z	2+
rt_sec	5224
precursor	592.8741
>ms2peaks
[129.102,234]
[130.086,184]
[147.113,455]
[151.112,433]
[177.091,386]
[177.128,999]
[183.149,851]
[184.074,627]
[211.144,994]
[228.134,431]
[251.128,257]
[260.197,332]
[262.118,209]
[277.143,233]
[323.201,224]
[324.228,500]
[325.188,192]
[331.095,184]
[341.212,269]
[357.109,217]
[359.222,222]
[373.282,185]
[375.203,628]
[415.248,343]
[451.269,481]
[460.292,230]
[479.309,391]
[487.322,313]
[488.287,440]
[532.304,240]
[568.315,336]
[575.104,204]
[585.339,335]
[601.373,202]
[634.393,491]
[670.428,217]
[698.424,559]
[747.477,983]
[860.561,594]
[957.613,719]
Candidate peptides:
  [+43.0058]-ALPLLFNLIK (near certain, 99%)
Molecular formula: C58H97N13O13 | Monoisotopic mass: 1183.7329 Da | Mass error: +0.6 ppm | Explained intensity: 50% | Bond coverage: 8 of 9 | Protein: NLR family member X1 (NLRX1, Q86UT6) | Position in protein: 548-557 | Protein's organism: Homo sapiens | Order taken from the database: A1-L2
Ions assigned:
  129.10 y1-H2O
  130.09 y1-NH3
  147.11 y1
  228.13 b2
  260.20 y2
  324.23 int. LPL
  325.19 b3
  373.28 y3
  375.20 int. LFN
  479.31 y8++
  487.32 y4
  488.29 int. LLFN
  585.34 int. PLLFN
  634.39 y5
  670.43 a6
  698.42 b6
  747.48 y6
  860.56 y7
  957.61 y8

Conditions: Origin (species): Homo sapiens. Sample details: clinical group: histologically normal; time: adult; material: monocytes; extract: basic reversed-phase peptide fractionation; method: basic reversed-phase fractionation, LTQ Orbitrap Elite; fraction: 08. Protein cleavage by trypsin. The data were collected using HCD fragmentation.